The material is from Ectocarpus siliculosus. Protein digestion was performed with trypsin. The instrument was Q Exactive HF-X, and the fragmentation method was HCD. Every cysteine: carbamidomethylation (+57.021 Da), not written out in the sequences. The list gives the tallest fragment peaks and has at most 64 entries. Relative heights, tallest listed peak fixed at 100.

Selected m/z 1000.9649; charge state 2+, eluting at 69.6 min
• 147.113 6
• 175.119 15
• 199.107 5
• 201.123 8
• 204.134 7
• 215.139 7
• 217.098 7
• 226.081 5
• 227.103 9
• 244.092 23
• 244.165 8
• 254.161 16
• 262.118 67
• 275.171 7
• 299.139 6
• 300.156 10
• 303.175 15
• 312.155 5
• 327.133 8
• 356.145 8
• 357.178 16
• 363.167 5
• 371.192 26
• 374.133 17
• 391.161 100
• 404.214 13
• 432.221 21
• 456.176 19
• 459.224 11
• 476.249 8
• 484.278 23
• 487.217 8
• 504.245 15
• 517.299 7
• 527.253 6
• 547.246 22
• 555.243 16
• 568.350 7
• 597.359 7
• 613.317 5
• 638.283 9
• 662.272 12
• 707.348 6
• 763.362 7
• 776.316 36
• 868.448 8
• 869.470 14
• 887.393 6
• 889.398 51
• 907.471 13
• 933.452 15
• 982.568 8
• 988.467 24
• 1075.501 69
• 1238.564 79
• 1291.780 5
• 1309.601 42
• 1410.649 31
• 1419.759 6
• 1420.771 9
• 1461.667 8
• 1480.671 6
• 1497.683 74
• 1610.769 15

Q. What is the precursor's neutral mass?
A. By the relation M = (m/z − 1.00728) × 2, M is 1999.915 Da.

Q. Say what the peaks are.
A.
175.119 → y1
303.175 → y2
432.221 → y3
547.246 → y4
662.272 → y5
776.316 → y6
889.398 → y7
988.467 → y8
1075.501 → y9
1238.564 → y10
1309.601 → y11
1410.649 → y12
1497.683 → y13
1610.769 → y14
262.118 → b2
391.161 → b3
504.245 → b4
763.362 → b7
374.133 → b3-NH3
487.217 → b4-NH3
363.167 → a3
476.249 → a4
201.123 → int(IS)
226.081 → int(NE-H2O)
244.092 → int(NE)
357.178 → int(NEI)

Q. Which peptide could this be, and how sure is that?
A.
1. FNEISTAYSVLNDDEQR: 0.99

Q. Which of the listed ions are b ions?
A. b2, b3, b4 and b7.

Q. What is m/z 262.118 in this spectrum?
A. m/z 262.118 = b2; the first 2 residues (FN), charge 1+.

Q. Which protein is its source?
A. Heat shock protein 40 (Hsp, D8LFN1), residues 146 to 162.